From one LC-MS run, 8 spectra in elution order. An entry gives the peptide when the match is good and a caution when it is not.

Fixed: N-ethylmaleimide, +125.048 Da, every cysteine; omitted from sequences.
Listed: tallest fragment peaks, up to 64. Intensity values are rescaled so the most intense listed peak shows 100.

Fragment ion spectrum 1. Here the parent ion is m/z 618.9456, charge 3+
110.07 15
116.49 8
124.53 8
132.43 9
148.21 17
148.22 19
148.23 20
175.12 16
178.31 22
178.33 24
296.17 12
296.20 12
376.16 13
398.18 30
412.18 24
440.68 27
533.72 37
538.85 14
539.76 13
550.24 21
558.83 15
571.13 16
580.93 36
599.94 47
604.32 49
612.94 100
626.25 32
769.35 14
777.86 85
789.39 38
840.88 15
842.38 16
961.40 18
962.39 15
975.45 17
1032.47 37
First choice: GGGEGGRDHGGEGQGSWVR (probable, 90%)
Fragment annotation: y1 (175.12), y5 (604.32), y7 (789.39), y9 (975.45), y10 (1032.47), y15++ (777.86), y16++ (842.38), y17+++ (580.93), y18+++ (599.94), b9++ (412.18), b10++ (440.68), b12++ (533.72), b14++ (626.25), y15-NH3++ (769.35), p-H2O+++ (612.94), imm(H) (110.07)

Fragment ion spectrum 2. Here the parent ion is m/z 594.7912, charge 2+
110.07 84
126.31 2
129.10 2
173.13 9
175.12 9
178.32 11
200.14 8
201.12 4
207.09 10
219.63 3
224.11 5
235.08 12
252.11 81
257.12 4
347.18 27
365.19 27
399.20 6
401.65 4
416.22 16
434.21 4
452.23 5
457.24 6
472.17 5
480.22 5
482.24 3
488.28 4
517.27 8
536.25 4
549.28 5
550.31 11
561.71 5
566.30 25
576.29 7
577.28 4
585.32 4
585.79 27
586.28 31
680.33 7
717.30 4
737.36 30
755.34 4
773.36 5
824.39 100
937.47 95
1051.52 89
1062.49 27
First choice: HNISGYTPSGR (secure, 99%)
Fragment annotation: y1 (175.12), y4 (416.22), y5 (517.27), y6 (680.33), y7 (737.36), y8 (824.39), y9 (937.47), y10 (1051.52), b2 (252.11), b3 (365.19), b4 (452.23), b7 (773.36), y4-NH3 (399.20), b2-NH3 (235.08), b3-H2O (347.18), b4-H2O (434.21), b7-H2O (755.34), a2 (224.11), p-H2O++ (585.79), p-NH3++ (586.28), internal IS-CO (173.13), internal IS (201.12), imm(H) (110.07)

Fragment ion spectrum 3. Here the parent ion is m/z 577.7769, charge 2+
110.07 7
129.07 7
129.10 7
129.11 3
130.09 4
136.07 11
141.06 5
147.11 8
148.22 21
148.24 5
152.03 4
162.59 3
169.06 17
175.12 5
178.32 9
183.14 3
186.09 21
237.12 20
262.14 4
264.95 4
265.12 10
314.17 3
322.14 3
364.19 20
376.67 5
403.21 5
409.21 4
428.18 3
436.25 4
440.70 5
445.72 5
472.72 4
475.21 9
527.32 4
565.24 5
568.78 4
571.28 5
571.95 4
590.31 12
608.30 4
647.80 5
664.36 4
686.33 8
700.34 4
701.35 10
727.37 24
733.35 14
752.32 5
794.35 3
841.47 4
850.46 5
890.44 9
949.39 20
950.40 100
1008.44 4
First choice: YTFHSASVDK (probable, 90%)
Fragment annotation: y1 (147.11), y2 (262.14), y8 (890.44), y8++ (445.72), b2 (265.12), b9 (1008.44), y1-H2O (129.10), y1-NH3 (130.09), a2 (237.12), imm(H) (110.07), imm(Y) (136.07)

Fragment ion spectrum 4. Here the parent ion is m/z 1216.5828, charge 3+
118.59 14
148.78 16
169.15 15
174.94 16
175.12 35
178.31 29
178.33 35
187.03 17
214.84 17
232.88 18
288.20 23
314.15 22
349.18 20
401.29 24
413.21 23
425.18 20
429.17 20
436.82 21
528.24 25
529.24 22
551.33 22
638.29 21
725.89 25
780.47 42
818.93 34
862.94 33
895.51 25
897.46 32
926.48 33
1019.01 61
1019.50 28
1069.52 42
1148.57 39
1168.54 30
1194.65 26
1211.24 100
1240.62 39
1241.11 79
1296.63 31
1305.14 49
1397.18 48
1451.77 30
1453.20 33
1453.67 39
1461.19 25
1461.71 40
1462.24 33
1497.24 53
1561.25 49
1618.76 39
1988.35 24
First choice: VGGAQDGAAQGQQGQGTTGGAGASGQEQAQVDHLELIR (probable, 90%)
Fragment annotation: y1 (175.12), y2 (288.20), y3 (401.29), y6 (780.47), y7 (895.51), y12++ (725.89), y16++ (897.46), y25++ (1240.62), y28++ (1397.18), y29++ (1461.19), b5 (413.21), b6 (528.24), b13 (1168.54), b8-H2O (638.29), internal QGQ (314.15), y25++ isotope (1241.11)

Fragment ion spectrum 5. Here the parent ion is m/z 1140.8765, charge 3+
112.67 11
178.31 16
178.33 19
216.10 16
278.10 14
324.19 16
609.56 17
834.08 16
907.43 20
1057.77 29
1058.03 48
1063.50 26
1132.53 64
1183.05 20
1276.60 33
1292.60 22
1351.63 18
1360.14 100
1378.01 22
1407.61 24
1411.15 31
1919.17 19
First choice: LISGETTPAGETPPTYEAVVDGTAPEGHAPNEGR (uncertain, 60%)
Fragment annotation: y10 (1063.50), y13 (1292.60), y14 (1407.61), y22++ (1132.53), y23++ (1183.05), y27++ (1360.14), y27-NH3++ (1351.63)

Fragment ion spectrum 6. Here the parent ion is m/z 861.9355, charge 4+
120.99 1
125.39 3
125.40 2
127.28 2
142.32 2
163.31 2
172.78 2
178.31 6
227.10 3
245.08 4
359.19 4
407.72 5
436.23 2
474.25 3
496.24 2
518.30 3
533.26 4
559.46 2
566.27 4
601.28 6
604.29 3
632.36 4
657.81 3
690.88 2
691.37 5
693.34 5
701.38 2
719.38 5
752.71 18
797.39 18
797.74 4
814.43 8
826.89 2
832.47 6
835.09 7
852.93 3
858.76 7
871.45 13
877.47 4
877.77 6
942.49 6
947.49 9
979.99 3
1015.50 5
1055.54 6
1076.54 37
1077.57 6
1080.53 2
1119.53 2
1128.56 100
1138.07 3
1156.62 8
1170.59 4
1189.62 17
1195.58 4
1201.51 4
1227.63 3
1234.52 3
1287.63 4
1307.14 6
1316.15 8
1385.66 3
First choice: RVYVNSIDEIPEAHRPCAVDLAGPLASSPDK (secure, 99%)
Fragment annotation: y3 (359.19), y5 (533.26), y6 (604.29), y8 (814.43), y8++ (407.72), y9 (871.45), y9++ (436.23), y10 (942.49), y12 (1170.59), y18++ (979.99), y19++ (1015.50), y21++ (1128.56), y21+++ (752.71), y24++ (1307.14), b4 (518.30), b5 (632.36), b6 (719.38), b7 (832.47), b8 (947.49), b8++ (474.25), b9 (1076.54), b10 (1189.62), b19++ (1138.07), b20++ (1195.58), b20+++ (797.39), b21+++ (835.09), b22++ (1287.63), b22+++ (858.76), b23++ (1316.15), b23+++ (877.77), internal PE (227.10), internal DE (245.08)

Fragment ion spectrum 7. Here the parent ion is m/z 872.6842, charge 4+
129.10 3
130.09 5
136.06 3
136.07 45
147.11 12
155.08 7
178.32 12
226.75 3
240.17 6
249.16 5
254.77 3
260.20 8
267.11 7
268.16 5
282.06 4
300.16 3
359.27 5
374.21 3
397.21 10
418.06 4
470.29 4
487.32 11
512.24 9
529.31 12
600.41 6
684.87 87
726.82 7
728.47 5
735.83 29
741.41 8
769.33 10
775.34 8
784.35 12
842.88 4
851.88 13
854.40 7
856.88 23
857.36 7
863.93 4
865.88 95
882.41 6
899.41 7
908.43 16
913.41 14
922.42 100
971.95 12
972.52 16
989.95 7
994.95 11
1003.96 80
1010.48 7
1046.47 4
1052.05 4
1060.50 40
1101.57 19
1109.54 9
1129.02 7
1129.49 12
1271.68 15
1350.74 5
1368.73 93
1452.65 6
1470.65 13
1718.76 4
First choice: EHIM[Oxidation]GGGRPFNEEPYIYLPGLEDEQIQVIK (secure, 99%)
Fragment annotation: y1 (147.11), y2 (260.20), y3 (359.27), y4 (487.32), y5 (600.41), y6 (728.47), y8 (972.52), y9 (1101.57), y11 (1271.68), y12 (1368.73), y12++ (684.87), y13++ (741.41), b2 (267.11), b8 (854.40), b13 (1470.65), b13++ (735.83), b14++ (784.35), b15++ (865.88), b16++ (922.42), b17++ (1003.96), b18++ (1060.50), y1-H2O (129.10), y1-NH3 (130.09), y4-NH3 (470.29), y12-H2O (1350.74), b13-H2O (1452.65), b13-H2O++ (726.82), b14-H2O++ (775.34), b15-H2O++ (856.88), b15-NH3++ (857.36), b16-H2O++ (913.41), b17-H2O++ (994.95), b20-NH3++ (1129.02), internal PG (155.08), internal LPG (268.16), internal PGLE (397.21), internal PGLED (512.24), imm(Y) (136.07)

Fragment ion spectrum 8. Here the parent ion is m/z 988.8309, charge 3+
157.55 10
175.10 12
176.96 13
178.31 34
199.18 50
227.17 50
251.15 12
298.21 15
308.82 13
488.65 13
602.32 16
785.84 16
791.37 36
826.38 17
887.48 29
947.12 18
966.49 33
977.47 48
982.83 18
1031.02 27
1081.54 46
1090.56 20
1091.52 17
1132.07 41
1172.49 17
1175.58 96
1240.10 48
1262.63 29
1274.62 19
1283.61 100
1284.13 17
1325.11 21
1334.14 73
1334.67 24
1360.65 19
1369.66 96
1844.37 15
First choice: LLATSESTTESAATFSHETITIAAQLDR (probable, 90%)
Fragment annotation: y5 (602.32), y8 (887.48), y18++ (966.49), y19++ (1031.02), y20++ (1081.54), y21++ (1132.07), y22++ (1175.58), y23++ (1240.10), y24++ (1283.61), y25++ (1334.14), y26++ (1369.66), b2 (227.17), b3 (298.21), y24-H2O++ (1274.62), y26-H2O++ (1360.65), a2 (199.18), p-H2O+++ (982.83)

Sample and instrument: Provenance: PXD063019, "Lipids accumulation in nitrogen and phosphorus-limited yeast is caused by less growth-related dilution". Species listed for the study: Yarrowia lipolytica and Rhodotorula toruloides. The sample: strain: IFO0880; material: cells; method: label-free data-dependent acquisition, Orbitrap Fusion Lumos. Proteolysis was carried out with trypsin. Fragmentation = HCD.